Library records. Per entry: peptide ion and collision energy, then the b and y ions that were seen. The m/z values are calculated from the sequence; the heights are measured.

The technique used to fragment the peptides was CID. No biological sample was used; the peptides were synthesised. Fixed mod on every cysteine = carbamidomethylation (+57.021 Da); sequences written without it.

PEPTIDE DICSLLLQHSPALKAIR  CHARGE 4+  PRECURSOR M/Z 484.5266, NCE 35
mz[144.61] = 1 = y2(2+),
mz[163.12] = 1 = y4(3+),
mz[175.12] = 1 = y1,
mz[180.12] = 1 = y3(2+),
mz[224.49] = 1 = y6(3+),
mz[229.12] = 4 = b2,
mz[244.17] = 1 = y4(2+),
mz[288.20] = 1 = y2,
mz[300.71] = 1 = y5(2+),
mz[331.54] = 1 = y9(3+),
mz[336.23] = 1 = y6(2+),
mz[359.24] = 1 = y3,
mz[374.22] = 1 = y10(3+),
mz[389.15] = 2 = b3,
mz[411.92] = 2 = y11(3+),
mz[449.61] = 2 = y12(3+),
mz[476.18] = 3 = b4,
mz[496.80] = 1 = y9(2+),
mz[516.32] = 19 = y14(3+),
mz[549.97] = 1 = b15(3+),
mz[560.83] = 1 = y10(2+),
mz[569.66] = 100 = y15(3+),
mz[584.29] = 1 = b10(2+),
mz[587.66] = 1 = b16(3+),
mz[589.27] = 1 = b5,
mz[607.36] = 1 = y16(3+),
mz[617.37] = 1 = y11(2+),
mz[632.82] = 1 = b11(2+),
mz[668.34] = 1 = b12(2+),
mz[671.46] = 1 = y6,
mz[673.92] = 1 = y12(2+),
mz[702.35] = 1 = b6,
mz[730.46] = 1 = y13(2+),
mz[768.51] = 1 = y7,
mz[815.43] = 1 = b7,
mz[824.45] = 1 = b15(2+),
mz[855.54] = 1 = y8,
mz[910.53] = 1 = y16(2+),
mz[943.49] = 1 = b8,
mz[992.60] = 1 = y9,
mz[1120.66] = 1 = y10

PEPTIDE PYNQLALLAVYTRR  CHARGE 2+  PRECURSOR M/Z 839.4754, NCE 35
mz[261.12] = 16 = b2,
mz[331.22] = 5 = y2,
mz[375.17] = 54 = b3,
mz[432.27] = 11 = y3,
mz[439.76] = 3 = y7(2+),
mz[496.31] = 3 = y8(2+),
mz[503.22] = 55 = b4,
mz[531.82] = 7 = y9(2+),
mz[588.37] = 28 = y10(2+),
mz[595.33] = 24 = y4,
mz[616.31] = 40 = b5,
mz[652.40] = 27 = y11(2+),
mz[687.35] = 43 = b6,
mz[694.40] = 34 = y5,
mz[709.42] = 89 = y12(2+),
mz[752.42] = 18 = b13(2+),
mz[765.44] = 52 = y6,
mz[790.95] = 64 = y13(2+),
mz[800.43] = 46 = b7,
mz[878.52] = 30 = y7,
mz[913.51] = 34 = b8,
mz[984.55] = 39 = b9,
mz[991.60] = 46 = y8,
mz[1062.64] = 54 = y9,
mz[1083.62] = 15 = b10,
mz[1175.73] = 15 = y10,
mz[1246.68] = 10 = b11,
mz[1303.78] = 6 = y11,
mz[1347.73] = 3 = b12,
mz[1417.83] = 11 = y12,
mz[1503.83] = 100 = b13,
mz[1580.89] = 2 = y13

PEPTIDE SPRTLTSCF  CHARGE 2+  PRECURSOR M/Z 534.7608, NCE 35
mz[166.09] = 19 = y1,
mz[185.09] = 2 = b2,
mz[278.17] = 1 = b5(2+),
mz[326.12] = 62 = y2,
mz[328.69] = 2 = b6(2+),
mz[341.19] = 18 = b3,
mz[372.21] = 11 = b7(2+),
mz[413.15] = 45 = y3,
mz[442.24] = 8 = b4,
mz[452.22] = 94 = b8(2+),
mz[491.24] = 14 = y8(2+),
mz[514.20] = 38 = y4,
mz[555.32] = 69 = b5,
mz[627.28] = 4 = y5,
mz[656.37] = 100 = b6,
mz[728.33] = 18 = y6,
mz[743.40] = 69 = b7,
mz[884.43] = 5 = y7,
mz[903.44] = 68 = b8,
mz[981.48] = 1 = y8

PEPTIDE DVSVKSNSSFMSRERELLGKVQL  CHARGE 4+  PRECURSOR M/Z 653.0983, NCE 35
mz[215.10] = 6 = b2,
mz[244.17] = 1 = y4(2+),
mz[260.16] = 2 = y2,
mz[265.15] = 1 = b5(2+),
mz[302.13] = 4 = b3,
mz[329.22] = 1 = y6(2+),
mz[359.23] = 2 = y3,
mz[365.69] = 1 = b7(2+),
mz[395.57] = 1 = y10(3+),
mz[401.20] = 2 = b4,
mz[409.21] = 1 = b8(2+),
mz[447.61] = 1 = y11(3+),
mz[450.28] = 1 = y8(2+),
mz[476.62] = 1 = y12(3+),
mz[487.32] = 2 = y4,
mz[520.30] = 2 = y13(3+),
mz[526.26] = 1 = b10(2+),
mz[544.35] = 4 = y5,
mz[569.32] = 4 = y14(3+),
mz[591.78] = 8 = b11(2+),
mz[592.85] = 5 = y10(2+),
mz[598.33] = 4 = y15(3+),
mz[616.33] = 18 = b6,
mz[627.34] = 8 = y16(3+),
mz[635.29] = 13 = b12(2+),
mz[651.65] = 1 = b17(3+),
mz[657.43] = 9 = y6,
mz[665.35] = 8 = y17(3+),
mz[670.90] = 3 = y11(2+),
mz[689.35] = 4 = b18(3+),
mz[708.36] = 17 = b19(3+),
mz[713.34] = 9 = b13(2+),
mz[714.42] = 22 = y12(2+),
mz[730.37] = 2 = b7,
mz[737.06] = 78 = y19(3+),
mz[751.05] = 18 = b20(3+),
mz[770.51] = 48 = y7,
mz[779.94] = 5 = y13(2+),
mz[784.08] = 13 = b21(3+),
mz[799.10] = 100 = y21(3+),
mz[817.41] = 4 = b8,
mz[826.76] = 10 = b22(3+),
mz[853.47] = 3 = y14(2+),
mz[855.92] = 3 = b15(2+),
mz[896.99] = 2 = y15(2+),
mz[899.56] = 3 = y8,
mz[904.44] = 3 = b9,
mz[920.44] = 2 = b16(2+),
mz[940.51] = 2 = y16(2+),
mz[976.98] = 5 = b17(2+),
mz[997.53] = 3 = y17(2+),
mz[1033.52] = 3 = b18(2+),
mz[1041.04] = 14 = y18(2+),
mz[1051.51] = 1 = b10,
mz[1055.66] = 1 = y9,
mz[1105.09] = 3 = y19(2+),
mz[1126.08] = 1 = b20(2+),
mz[1154.63] = 1 = y20(2+),
mz[1175.61] = 1 = b21(2+),
mz[1182.55] = 1 = b11,
mz[1184.70] = 1 = y10,
mz[1198.14] = 1 = y21(2+),
mz[1239.64] = 1 = b22(2+),
mz[1247.68] = 1 = y22(2+),
mz[1340.80] = 1 = y11,
mz[1427.83] = 1 = y12,
mz[1554.72] = 1 = b14,
mz[1705.94] = 1 = y14

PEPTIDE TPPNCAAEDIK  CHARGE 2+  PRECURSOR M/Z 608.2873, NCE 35
mz[199.11] = 10 = b2,
mz[260.20] = 27 = y2,
mz[288.16] = 1 = y5(2+),
mz[296.16] = 1 = b3,
mz[375.22] = 5 = y3,
mz[403.69] = 1 = y7(2+),
mz[410.20] = 1 = b4,
mz[460.71] = 1 = y8(2+),
mz[504.27] = 3 = y4,
mz[509.24] = 100 = y9(2+),
mz[557.76] = 90 = y10(2+),
mz[570.23] = 2 = b5,
mz[575.30] = 5 = y5,
mz[641.27] = 2 = b6,
mz[646.34] = 6 = y6,
mz[712.31] = 3 = b7,
mz[806.37] = 8 = y7,
mz[841.35] = 5 = b8,
mz[920.41] = 8 = y8,
mz[956.38] = 39 = b9,
mz[1017.47] = 99 = y9,
mz[1069.46] = 6 = b10,
mz[1114.52] = 1 = y10

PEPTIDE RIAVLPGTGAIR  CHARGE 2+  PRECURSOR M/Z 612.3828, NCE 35
mz[175.12] = 10 = y1,
mz[270.19] = 5 = b2,
mz[288.20] = 4 = y2,
mz[336.20] = 8 = y7(2+),
mz[341.23] = 16 = b3,
mz[354.23] = 3 = b7(2+),
mz[359.24] = 7 = y3,
mz[416.26] = 12 = y4,
mz[433.27] = 11 = b9(2+),
mz[440.30] = 24 = b4,
mz[442.27] = 12 = y9(2+),
mz[477.79] = 2 = y10(2+),
mz[517.31] = 13 = y5,
mz[525.33] = 35 = b11(2+),
mz[534.33] = 15 = y11(2+),
mz[553.38] = 100 = b5,
mz[574.33] = 31 = y6,
mz[650.43] = 8 = b6,
mz[671.38] = 61 = y7,
mz[707.46] = 14 = b7,
mz[784.47] = 27 = y8,
mz[808.50] = 11 = b8,
mz[865.53] = 20 = b9,
mz[883.54] = 21 = y9,
mz[936.56] = 46 = b10,
mz[954.57] = 58 = y10,
mz[1049.65] = 64 = b11,
mz[1067.66] = 63 = y11

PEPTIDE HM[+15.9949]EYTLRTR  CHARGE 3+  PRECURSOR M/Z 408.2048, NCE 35
mz[143.05] = 1 = b2(2+),
mz[175.12] = 5 = y1,
mz[273.18] = 2 = y4(2+),
mz[276.17] = 4 = y2,
mz[285.10] = 8 = b2,
mz[323.70] = 5 = y5(2+),
mz[339.63] = 2 = b5(2+),
mz[396.17] = 15 = b6(2+),
mz[405.24] = 1 = y6(2+),
mz[414.14] = 2 = b3,
mz[432.27] = 2 = y3,
mz[469.76] = 58 = y7(2+),
mz[474.22] = 4 = b7(2+),
mz[524.75] = 4 = b8(2+),
mz[543.27] = 100 = y8(2+),
mz[545.35] = 2 = y4,
mz[577.21] = 3 = b4,
mz[646.40] = 1 = y5,
mz[678.26] = 2 = b5,
mz[791.34] = 1 = b6,
mz[938.51] = 1 = y7

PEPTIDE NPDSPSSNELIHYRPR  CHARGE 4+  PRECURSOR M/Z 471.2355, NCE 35
mz[143.43] = 1 = y3(3+),
mz[175.12] = 6 = y1,
mz[212.10] = 8 = b2,
mz[243.47] = 5 = y5(3+),
mz[272.17] = 5 = y2,
mz[281.16] = 2 = y6(3+),
mz[296.17] = 3 = y4(2+),
mz[318.86] = 3 = y7(3+),
mz[327.13] = 1 = b3,
mz[361.87] = 2 = y8(3+),
mz[364.70] = 16 = y5(2+),
mz[399.89] = 39 = y9(3+),
mz[414.16] = 13 = b4,
mz[421.24] = 100 = y6(2+),
mz[428.27] = 5 = y3,
mz[428.90] = 41 = y10(3+),
mz[477.79] = 69 = y7(2+),
mz[490.26] = 73 = y12(3+),
mz[519.27] = 47 = y13(3+),
mz[537.59] = 1 = b14(3+),
mz[542.31] = 78 = y8(2+),
mz[557.61] = 66 = y14(3+),
mz[589.96] = 14 = y15(3+),
mz[591.34] = 22 = y4,
mz[598.25] = 25 = b6,
mz[599.33] = 46 = y9(2+),
mz[642.84] = 30 = y10(2+),
mz[646.30] = 5 = b12(2+),
mz[685.28] = 11 = b7,
mz[686.36] = 4 = y11(2+),
mz[727.83] = 1 = b13(2+),
mz[728.40] = 1 = y5,
mz[734.89] = 5 = y12(2+),
mz[778.40] = 1 = y13(2+),
mz[799.32] = 4 = b8,
mz[841.48] = 1 = y6,
mz[854.41] = 1 = b15(2+),
mz[884.44] = 3 = y15(2+),
mz[928.36] = 5 = b9,
mz[954.56] = 1 = y7,
mz[1041.45] = 1 = b10

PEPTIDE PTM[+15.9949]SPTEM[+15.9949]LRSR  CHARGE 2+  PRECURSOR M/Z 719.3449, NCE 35
mz[262.15] = 2 = y2,
mz[346.14] = 2 = b3,
mz[404.21] = 1 = y6(2+),
mz[418.25] = 1 = y3,
mz[433.18] = 4 = b4,
mz[503.26] = 3 = y8(2+),
mz[530.23] = 1 = b5,
mz[531.34] = 3 = y4,
mz[546.78] = 1 = y9(2+),
mz[588.77] = 5 = b10(2+),
mz[631.28] = 5 = b6,
mz[632.29] = 5 = b11(2+),
mz[670.82] = 8 = y11(2+),
mz[678.37] = 100 = y5,
mz[760.32] = 5 = b7,
mz[807.41] = 1 = y6,
mz[907.35] = 1 = b8,
mz[908.46] = 2 = y7,
mz[1005.51] = 1 = y8,
mz[1020.44] = 1 = b9,
mz[1092.55] = 2 = y9,
mz[1176.54] = 2 = b10,
mz[1239.58] = 1 = y10,
mz[1263.57] = 2 = b11

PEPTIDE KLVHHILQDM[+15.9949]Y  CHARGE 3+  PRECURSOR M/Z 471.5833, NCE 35
mz[171.13] = 1 = b3(2+),
mz[182.08] = 100 = y1,
mz[239.66] = 1 = b4(2+),
mz[242.19] = 1 = b2,
mz[329.12] = 16 = y2,
mz[341.25] = 2 = b3,
mz[421.27] = 16 = b7(2+),
mz[468.22] = 1 = y7(2+),
mz[478.31] = 5 = b4,
mz[536.75] = 2 = y8(2+),
mz[572.20] = 7 = y4,
mz[586.28] = 3 = y9(2+),
mz[642.82] = 18 = y10(2+),
mz[685.29] = 4 = y5,
mz[728.46] = 2 = b6,
mz[798.37] = 1 = y6,
mz[841.54] = 3 = b7,
mz[935.43] = 1 = y7,
mz[969.60] = 1 = b8,
mz[1072.49] = 1 = y8,
mz[1084.63] = 1 = b9

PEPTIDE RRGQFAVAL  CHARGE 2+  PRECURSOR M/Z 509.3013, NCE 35
mz[203.14] = 21 = y2,
mz[249.65] = 4 = b4(2+),
mz[302.21] = 2 = y3,
mz[313.21] = 11 = b2,
mz[323.18] = 17 = b5(2+),
mz[358.70] = 84 = b6(2+),
mz[370.23] = 4 = b3,
mz[373.24] = 5 = y4,
mz[408.24] = 100 = b7(2+),
mz[431.25] = 1 = y8(2+),
mz[443.75] = 83 = b8(2+),
mz[498.29] = 3 = b4,
mz[520.31] = 1 = y5,
mz[645.36] = 3 = b5,
mz[648.37] = 1 = y6,
mz[705.39] = 1 = y7,
mz[716.40] = 12 = b6,
mz[815.46] = 7 = b7,
mz[861.49] = 3 = y8,
mz[886.50] = 2 = b8

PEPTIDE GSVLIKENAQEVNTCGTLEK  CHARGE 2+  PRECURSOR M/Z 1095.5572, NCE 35
mz[357.21] = 11 = b4,
mz[389.24] = 7 = y3,
mz[470.30] = 18 = b5,
mz[547.31] = 11 = y5,
mz[575.77] = 4 = y10(2+),
mz[585.31] = 2 = b11(2+),
mz[598.39] = 11 = b6,
mz[639.80] = 2 = y11(2+),
mz[691.87] = 6 = b13(2+),
mz[707.34] = 25 = y6,
mz[727.43] = 14 = b7,
mz[742.39] = 2 = b14(2+),
mz[796.86] = 3 = y14(2+),
mz[808.39] = 31 = y7,
mz[822.41] = 7 = b15(2+),
mz[841.48] = 10 = b8,
mz[860.91] = 81 = y15(2+),
mz[901.44] = 6 = b17(2+),
mz[912.51] = 37 = b9,
mz[917.45] = 47 = y16(2+),
mz[922.43] = 100 = y8,
mz[957.98] = 9 = b18(2+),
mz[974.00] = 45 = y17(2+),
mz[1021.50] = 51 = y9,
mz[1022.50] = 57 = b19(2+),
mz[1023.53] = 6 = y18(2+),
mz[1040.57] = 49 = b10,
mz[1067.05] = 8 = y19(2+),
mz[1150.54] = 39 = y10,
mz[1169.62] = 41 = b11,
mz[1268.68] = 54 = b12,
mz[1278.60] = 45 = y11,
mz[1349.64] = 29 = y12,
mz[1382.73] = 14 = b13,
mz[1463.68] = 39 = y13,
mz[1483.78] = 13 = b14,
mz[1592.72] = 72 = y14,
mz[1643.81] = 8 = b15,
mz[1700.83] = 5 = b16,
mz[1720.82] = 50 = y15,
mz[1801.87] = 5 = b17,
mz[1833.90] = 8 = y16,
mz[1914.96] = 2 = b18